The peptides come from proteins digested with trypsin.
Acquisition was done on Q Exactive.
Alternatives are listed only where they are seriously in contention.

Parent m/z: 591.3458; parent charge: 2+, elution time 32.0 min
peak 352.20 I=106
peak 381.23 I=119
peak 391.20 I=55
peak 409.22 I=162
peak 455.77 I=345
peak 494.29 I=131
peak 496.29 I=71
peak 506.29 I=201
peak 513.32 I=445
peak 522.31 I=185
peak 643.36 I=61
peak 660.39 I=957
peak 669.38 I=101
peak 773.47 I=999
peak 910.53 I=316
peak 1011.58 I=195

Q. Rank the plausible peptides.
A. {"GITHLFPIQR": 0.99}

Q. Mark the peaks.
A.
y4: 513.32
y5: 660.39
y6: 773.47
y7: 910.53
y7^2+: 455.77
y8: 1011.58
y8^2+: 506.29
b4: 409.22
b5: 522.31
b6: 669.38
y4-NH3: 496.29
y5-NH3: 643.36
a4: 381.23
internal-ITH: 352.20

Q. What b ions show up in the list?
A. b4, b5 and b6.

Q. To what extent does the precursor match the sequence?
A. Computed m/z 591.3431, giving +4.5 ppm error.

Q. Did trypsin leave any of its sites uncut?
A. None.